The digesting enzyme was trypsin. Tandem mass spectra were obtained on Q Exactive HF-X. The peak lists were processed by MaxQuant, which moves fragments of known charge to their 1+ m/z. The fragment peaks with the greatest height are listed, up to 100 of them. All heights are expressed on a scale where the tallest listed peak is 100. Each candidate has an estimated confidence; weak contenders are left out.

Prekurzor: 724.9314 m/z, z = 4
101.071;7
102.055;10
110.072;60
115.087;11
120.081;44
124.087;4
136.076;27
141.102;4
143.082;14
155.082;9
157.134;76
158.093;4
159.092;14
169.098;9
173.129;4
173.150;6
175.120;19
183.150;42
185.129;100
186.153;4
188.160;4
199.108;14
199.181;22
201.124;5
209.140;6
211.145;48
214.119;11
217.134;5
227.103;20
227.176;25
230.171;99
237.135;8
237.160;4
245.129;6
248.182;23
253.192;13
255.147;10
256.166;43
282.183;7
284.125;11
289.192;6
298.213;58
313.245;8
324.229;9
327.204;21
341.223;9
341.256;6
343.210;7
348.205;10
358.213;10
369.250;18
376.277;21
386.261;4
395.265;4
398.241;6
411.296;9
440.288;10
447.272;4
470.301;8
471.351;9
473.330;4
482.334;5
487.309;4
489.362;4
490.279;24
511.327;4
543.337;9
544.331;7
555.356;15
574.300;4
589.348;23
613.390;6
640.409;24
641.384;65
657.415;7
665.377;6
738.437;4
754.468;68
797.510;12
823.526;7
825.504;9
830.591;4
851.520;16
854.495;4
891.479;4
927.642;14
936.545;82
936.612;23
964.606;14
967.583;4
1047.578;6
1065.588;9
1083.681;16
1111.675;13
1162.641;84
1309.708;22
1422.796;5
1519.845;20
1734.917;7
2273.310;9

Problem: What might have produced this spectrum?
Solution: AIILAAAPGEK(tmt)LPLFPEPLHVFAPR - confident

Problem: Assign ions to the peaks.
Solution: Imm-E (102.06), Imm-H (110.07), Imm-F (120.08), a2 (157.13), y1-NH3 (158.09), y1 (175.12), b2 (185.13), int(AAA) (214.12), tag ion (230.17), y2-NH3 (255.15), int(LAA) (256.17), int(PGE) (284.13), b3 (298.21), int(LPL) (324.23), int(LAAA) (327.20), y3 (343.21), int(PLH) (348.21), int(PLF) (358.21), int(ILAA) (369.25), b4 (411.30), int(PLHV) (447.27), b5 (482.33), y4 (490.28), int(GEK(tmt)) (544.33), int(PEPLH) (574.30), y5 (589.35), int(PGEK(tmt)) (641.38), int(GEK(tmt)L) (657.42), int(PLHVFA) (665.38), int(PGEK(tmt)L) (754.47), int(PGEK(tmt)LP) (851.52), y8 (936.55), y9-H2O (1047.58), y9 (1065.59), y10 (1162.64), y11 (1309.71), y12 (1422.80), y13 (1519.85), y18 (2273.31)

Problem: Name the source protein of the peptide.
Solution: DNA (cytosine-5)-methyltransferase 1 (DNMT1, P26358), residues 1313 to 1337.

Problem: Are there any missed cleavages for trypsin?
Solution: Cleavage was missed after K11, for a total of 1.

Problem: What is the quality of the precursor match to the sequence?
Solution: We calculate m/z 724.9308, so the error is +0.8 ppm.